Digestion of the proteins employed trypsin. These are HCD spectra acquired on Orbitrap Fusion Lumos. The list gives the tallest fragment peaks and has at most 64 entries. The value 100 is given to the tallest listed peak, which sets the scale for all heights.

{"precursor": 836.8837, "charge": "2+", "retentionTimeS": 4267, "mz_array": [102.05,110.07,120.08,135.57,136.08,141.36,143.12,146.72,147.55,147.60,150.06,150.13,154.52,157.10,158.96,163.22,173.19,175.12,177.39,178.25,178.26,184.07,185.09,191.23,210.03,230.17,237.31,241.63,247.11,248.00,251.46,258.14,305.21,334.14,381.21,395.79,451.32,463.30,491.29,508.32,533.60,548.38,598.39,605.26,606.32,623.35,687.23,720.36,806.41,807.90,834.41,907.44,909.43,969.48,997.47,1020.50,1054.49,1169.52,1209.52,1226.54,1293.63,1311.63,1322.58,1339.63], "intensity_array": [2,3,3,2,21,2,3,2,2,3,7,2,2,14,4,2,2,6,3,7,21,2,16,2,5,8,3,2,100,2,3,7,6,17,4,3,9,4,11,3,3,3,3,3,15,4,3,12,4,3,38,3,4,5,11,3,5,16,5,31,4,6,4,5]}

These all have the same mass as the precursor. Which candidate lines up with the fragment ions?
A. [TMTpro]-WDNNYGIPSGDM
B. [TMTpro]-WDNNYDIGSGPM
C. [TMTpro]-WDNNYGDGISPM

C

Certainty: 0.99
Peak annotations: 247.11 y2; 834.41 b4; 1226.54 b8; 136.08 Imm-Y; 334.14 y3; 185.09 int(SP); 1169.52 b7; 606.32 b2; 157.10 int(SP-CO); 720.36 b3; 997.47 b5; 491.29 b1; 150.06 y1; 258.14 int(GIS); 1311.63 a9; 305.21 intact tag; 1339.63 b9; 1209.52 b8-NH3; 1054.49 b6; 969.48 a5; 806.41 a4; 463.30 a1